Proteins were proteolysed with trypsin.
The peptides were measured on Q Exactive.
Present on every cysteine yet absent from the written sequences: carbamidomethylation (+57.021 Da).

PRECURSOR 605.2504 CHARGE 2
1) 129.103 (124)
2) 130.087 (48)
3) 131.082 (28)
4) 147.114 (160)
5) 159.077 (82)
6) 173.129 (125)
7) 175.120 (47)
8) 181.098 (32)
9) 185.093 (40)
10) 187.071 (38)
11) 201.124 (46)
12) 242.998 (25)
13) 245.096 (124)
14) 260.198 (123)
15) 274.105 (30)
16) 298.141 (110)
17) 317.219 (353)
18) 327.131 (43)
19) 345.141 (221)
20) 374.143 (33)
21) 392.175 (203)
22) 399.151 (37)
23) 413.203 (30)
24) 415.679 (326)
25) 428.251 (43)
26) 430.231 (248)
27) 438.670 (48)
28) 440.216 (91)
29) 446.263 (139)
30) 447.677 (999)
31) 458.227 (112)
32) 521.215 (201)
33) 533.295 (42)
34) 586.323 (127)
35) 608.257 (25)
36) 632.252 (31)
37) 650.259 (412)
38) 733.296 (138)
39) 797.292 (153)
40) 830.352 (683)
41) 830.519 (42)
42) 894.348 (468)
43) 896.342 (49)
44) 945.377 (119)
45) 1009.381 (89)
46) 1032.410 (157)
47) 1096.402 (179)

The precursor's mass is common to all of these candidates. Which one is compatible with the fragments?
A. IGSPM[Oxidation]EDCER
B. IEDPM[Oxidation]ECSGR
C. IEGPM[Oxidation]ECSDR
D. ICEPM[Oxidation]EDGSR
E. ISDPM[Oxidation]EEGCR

E; ISDPM[Oxidation]EEGCR. b and y ions matched to peaks: 2 for A, 3 for B, 2 for C, 2 for D and 12 for E.

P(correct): 0.99
Peak identities: 175.120 = y1, 392.175 = y3, 521.215 = y4, 650.259 = y5, 797.292 = y6, 399.151 = y6++, 894.348 = y7, 447.677 = y7++, 1009.381 = y8, 1096.402 = y9, 201.124 = b2, 413.203 = b4, 632.252 = y5-H2O, 733.296 = y6-CH4SO, 830.352 = y7-CH4SO, 415.679 = y7-CH4SO++, 438.670 = y7-H2O++, 945.377 = y8-CH4SO, 1032.410 = y9-CH4SO, 298.141 = b3-H2O, 173.129 = a2, 159.077 = EG-CO internal, 187.071 = EG internal, 245.096 = PM[Oxidation] internal